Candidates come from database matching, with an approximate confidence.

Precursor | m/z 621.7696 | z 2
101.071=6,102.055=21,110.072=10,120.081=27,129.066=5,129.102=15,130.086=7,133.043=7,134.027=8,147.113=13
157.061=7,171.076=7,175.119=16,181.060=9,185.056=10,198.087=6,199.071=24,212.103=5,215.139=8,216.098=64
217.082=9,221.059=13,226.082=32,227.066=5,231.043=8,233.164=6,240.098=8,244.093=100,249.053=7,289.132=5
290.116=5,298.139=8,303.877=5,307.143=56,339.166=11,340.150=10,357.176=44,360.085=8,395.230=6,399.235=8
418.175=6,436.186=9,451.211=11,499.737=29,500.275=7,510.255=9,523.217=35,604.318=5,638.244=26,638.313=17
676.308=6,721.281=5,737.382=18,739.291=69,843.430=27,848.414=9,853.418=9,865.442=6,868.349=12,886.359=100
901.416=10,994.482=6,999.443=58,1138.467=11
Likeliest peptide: NELFTDSEC(+57.02)K
Assignment confidence: almost certain
PTMs: carbamidomethylation on C9; Molecular formula: C51H79N13O21S; Mass error: +1.0 ppm; Cleavages seen: 8 of 9; Source protein: Malonyl-CoA decarboxylase, mitochondrial (MLYCD, O95822); Protein positions: 352-361; Observed mass: 1241.525 Da
Assigned peaks:
101.071=6 <unassigned>,102.055=21 <E immonium>,110.072=10 <unassigned>,120.081=27 <F immonium>,129.066=5 <unassigned>,129.102=15 <y1-H2O>,130.086=7 <y1-NH3>,133.043=7 <C(cam) immonium>,134.027=8 <unassigned>,147.113=13 <y1>
157.061=7 <unassigned>,171.076=7 <unassigned>,175.119=16 <unassigned>,181.060=9 <unassigned>,185.056=10 <unassigned>,198.087=6 <unassigned>,199.071=24 <int. TD-H2O>,212.103=5 <unassigned>,215.139=8 <unassigned>,216.098=64 <a2>
217.082=9 <int. TD>,221.059=13 <unassigned>,226.082=32 <b2-H2O>,227.066=5 <b2-NH3>,231.043=8 <unassigned>,233.164=6 <unassigned>,240.098=8 <unassigned>,244.093=100 <b2>,249.053=7 <unassigned>,289.132=5 <y2-H2O>
290.116=5 <y2-NH3>,298.139=8 <unassigned>,303.877=5 <unassigned>,307.143=56 <y2>,339.166=11 <b3-H2O>,340.150=10 <b3-NH3>,357.176=44 <b3>,360.085=8 <unassigned>,395.230=6 <unassigned>,399.235=8 <unassigned>
418.175=6 <y3-H2O>,436.186=9 <y3>,451.211=11 <unassigned>,499.737=29 <unassigned>,500.275=7 <unassigned>,510.255=9 <unassigned>,523.217=35 <y4>,604.318=5 <unassigned>,638.244=26 <y5>,638.313=17 <unassigned>
676.308=6 <unassigned>,721.281=5 <y6-H2O>,737.382=18 <unassigned>,739.291=69 <y6>,843.430=27 <unassigned>,848.414=9 <unassigned>,853.418=9 <unassigned>,865.442=6 <unassigned>,868.349=12 <y7-H2O>,886.359=100 <y7>
901.416=10 <unassigned>,994.482=6 <unassigned>,999.443=58 <y8>,1138.467=11 <unassigned>

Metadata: The sample comes from Homo sapiens. Experimental condition: material: right atrium biopsy; clinical group: mitral valve regurgitation; fraction: 7. The digesting enzyme was trypsin. Acquisition details: instrument Q Exactive, fragmentation HCD.